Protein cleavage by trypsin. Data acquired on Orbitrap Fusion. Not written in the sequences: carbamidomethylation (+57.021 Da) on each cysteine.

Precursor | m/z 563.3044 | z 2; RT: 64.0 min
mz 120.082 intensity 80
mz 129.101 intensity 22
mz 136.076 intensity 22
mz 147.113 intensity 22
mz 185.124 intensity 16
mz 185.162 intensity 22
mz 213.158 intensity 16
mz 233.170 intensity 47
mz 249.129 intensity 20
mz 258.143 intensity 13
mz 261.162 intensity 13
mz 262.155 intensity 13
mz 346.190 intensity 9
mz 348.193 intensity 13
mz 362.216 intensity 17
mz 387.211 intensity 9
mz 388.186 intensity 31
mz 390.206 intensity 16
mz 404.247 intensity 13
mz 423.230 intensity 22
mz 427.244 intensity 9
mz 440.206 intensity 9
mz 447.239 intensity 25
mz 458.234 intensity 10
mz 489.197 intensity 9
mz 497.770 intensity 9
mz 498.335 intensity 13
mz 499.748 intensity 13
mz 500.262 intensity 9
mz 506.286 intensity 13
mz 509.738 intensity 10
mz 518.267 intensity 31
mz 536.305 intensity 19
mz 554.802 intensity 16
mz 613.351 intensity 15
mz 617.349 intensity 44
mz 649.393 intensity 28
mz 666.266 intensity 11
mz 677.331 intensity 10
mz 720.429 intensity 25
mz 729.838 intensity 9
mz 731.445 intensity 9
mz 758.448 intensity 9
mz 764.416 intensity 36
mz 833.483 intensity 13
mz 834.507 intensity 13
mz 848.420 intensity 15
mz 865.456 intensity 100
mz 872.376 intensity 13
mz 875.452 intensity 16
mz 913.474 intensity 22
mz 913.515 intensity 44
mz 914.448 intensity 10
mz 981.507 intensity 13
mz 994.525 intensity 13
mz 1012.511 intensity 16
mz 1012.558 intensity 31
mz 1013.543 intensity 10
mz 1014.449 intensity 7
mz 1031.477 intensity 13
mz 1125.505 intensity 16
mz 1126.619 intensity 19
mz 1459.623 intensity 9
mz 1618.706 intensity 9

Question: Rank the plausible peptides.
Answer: IFTFVAGWGK
Certainty: secure

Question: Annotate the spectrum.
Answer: y8 = 865.456, immonium F = 120.082, y6 = 617.349, y7 = 764.416, y5 = 518.267, y4 = 447.239, y1-H2O = 129.101, y1 = 147.113, parent-NH3++ = 554.802, y9 = 1012.511, y8-NH3 = 848.420, b2 = 261.162, int(TFV) = 348.193, y9-H2O = 994.525, y9-H2O++ = 497.770

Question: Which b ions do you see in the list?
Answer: b2.

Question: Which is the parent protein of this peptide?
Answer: AQP7 isoform 4 (CK820_G0014669, A0A2J8QSZ6, Pan troglodytes), residues 235 to 244; the same sequence is also encoded elsewhere (other genes: 1).

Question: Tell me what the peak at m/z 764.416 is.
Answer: Ion y7 is the peak at m/z 764.416: the last 7 residues (FVAGWGK), charge 1+.